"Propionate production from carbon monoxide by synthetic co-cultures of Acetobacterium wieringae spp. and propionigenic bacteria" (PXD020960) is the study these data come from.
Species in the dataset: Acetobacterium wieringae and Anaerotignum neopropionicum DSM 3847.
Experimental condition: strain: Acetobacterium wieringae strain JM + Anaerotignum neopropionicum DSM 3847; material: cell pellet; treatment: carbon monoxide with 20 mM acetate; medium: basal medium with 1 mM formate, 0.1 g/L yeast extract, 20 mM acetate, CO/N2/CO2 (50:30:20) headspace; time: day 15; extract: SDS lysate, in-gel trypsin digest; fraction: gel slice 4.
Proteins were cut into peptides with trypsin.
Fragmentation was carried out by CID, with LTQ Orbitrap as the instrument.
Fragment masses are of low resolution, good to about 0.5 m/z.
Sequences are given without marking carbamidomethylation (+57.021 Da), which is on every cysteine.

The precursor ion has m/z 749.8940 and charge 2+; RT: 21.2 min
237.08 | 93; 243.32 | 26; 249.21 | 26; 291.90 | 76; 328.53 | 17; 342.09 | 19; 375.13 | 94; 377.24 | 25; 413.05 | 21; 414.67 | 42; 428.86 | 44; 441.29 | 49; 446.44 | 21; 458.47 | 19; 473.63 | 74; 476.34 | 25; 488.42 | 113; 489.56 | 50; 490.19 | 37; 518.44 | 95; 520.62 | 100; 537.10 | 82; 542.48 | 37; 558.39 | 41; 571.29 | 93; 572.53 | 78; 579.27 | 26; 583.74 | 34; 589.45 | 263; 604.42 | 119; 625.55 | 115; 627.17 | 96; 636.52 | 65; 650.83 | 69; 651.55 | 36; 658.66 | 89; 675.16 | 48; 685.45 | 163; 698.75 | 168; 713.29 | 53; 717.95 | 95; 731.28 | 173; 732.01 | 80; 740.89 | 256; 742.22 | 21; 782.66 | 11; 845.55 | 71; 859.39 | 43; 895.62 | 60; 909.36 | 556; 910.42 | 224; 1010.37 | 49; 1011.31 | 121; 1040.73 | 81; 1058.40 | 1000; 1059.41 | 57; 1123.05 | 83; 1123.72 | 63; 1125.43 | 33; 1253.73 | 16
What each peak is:
604.42  y6
675.16  y7
1058.40  y12
579.27  y13++
243.32  b2
342.09  b3
441.29  b4
895.62  b10
490.19  y5-NH3
740.89  p-H2O++
1059.41  y12 13C
What it could be:
* IEVVPAGSAAPGSTDK - 0.90
Molecular formula: C64H107N17O24; Theoretical neutral mass: 1497.7675 Da; Precursor mass error: +4.0 ppm; Share of listed intensity explained: 29%; Backbone bonds with an ion: 5 of 15; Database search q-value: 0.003; Protein: Ig domain-containing protein (FXB42_06645, A0A5D0WQN7); Location: 167-182; Order not fixed by the main ion series: I1-E2, P5-A9, P11-K16